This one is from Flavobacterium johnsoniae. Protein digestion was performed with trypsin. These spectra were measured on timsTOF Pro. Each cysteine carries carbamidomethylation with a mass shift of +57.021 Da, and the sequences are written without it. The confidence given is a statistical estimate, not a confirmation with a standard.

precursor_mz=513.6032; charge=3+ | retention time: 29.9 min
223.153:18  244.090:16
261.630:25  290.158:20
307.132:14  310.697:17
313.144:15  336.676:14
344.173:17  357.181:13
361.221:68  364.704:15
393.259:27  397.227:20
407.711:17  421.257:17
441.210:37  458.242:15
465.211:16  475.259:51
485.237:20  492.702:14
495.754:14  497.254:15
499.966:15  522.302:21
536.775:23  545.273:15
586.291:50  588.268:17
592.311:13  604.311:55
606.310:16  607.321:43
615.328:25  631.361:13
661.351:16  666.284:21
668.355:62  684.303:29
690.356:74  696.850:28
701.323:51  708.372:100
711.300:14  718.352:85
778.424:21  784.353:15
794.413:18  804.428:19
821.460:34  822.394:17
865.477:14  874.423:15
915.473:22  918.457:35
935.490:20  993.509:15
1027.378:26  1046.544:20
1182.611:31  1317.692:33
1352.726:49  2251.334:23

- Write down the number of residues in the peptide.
  Residues: 14.

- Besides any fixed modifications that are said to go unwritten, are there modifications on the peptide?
  Negative.

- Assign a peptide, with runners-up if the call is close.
  GEGIHLTLNENSVR [0.99]

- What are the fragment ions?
  361.221: y3
475.259: y4
604.311: y5
718.352: y6
1182.611: y10
1352.726: y12
244.090: b3
357.181: b4
607.321: b6
708.372: b7
821.460: b8
935.490: b9
458.242: y4-NH3
586.291: y5-H2O
701.323: y6-NH3
407.711: y7-NH3^2
668.355: y12-NH3^2
690.356: b7-H2O
918.457: b9-NH3
1046.544: b10-H2O
421.257: GIHL internal